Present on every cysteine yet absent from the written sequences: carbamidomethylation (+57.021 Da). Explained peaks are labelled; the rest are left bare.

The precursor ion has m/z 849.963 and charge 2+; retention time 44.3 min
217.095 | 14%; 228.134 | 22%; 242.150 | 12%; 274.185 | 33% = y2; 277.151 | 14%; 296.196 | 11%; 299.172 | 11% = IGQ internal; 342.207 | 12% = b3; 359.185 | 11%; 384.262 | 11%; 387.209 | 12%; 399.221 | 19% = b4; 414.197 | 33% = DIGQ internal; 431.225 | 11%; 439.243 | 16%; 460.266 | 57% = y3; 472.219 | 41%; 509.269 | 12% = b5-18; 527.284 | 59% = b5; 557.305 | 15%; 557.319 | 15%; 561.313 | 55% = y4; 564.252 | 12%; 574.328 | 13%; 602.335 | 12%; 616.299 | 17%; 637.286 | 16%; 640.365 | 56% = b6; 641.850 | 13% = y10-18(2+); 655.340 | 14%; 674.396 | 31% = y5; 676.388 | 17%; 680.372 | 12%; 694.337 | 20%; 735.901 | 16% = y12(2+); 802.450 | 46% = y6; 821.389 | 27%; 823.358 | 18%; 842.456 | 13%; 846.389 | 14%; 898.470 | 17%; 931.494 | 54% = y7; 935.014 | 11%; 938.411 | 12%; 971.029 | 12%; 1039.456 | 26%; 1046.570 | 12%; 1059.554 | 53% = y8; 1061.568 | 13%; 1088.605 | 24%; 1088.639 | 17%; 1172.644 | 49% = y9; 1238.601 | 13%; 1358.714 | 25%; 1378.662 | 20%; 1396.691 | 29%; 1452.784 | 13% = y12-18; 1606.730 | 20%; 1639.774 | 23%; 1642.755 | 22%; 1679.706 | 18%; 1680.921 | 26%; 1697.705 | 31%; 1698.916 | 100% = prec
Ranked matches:
#1 IDIGQLQEQLTWVR (confidence 99%)
Modifications: none
Monoisotopic mass: 1697.9101 Da
Explained intensity: 48%
From protein: IclR family HTH transcriptional regulator (CCNA_01888, A0A0H3C8F4)
Protein positions: 172-185
Measured neutral mass: 1697.911 Da

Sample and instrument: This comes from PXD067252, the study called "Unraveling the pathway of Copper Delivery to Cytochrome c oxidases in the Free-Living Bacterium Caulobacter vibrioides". The origin of the sample is Caulobacter vibrioides NA1000. Recorded for this sample: strain: NA1000; material: whole cells. Protease: trypsin. Analysis was carried out on timsTOF Pro.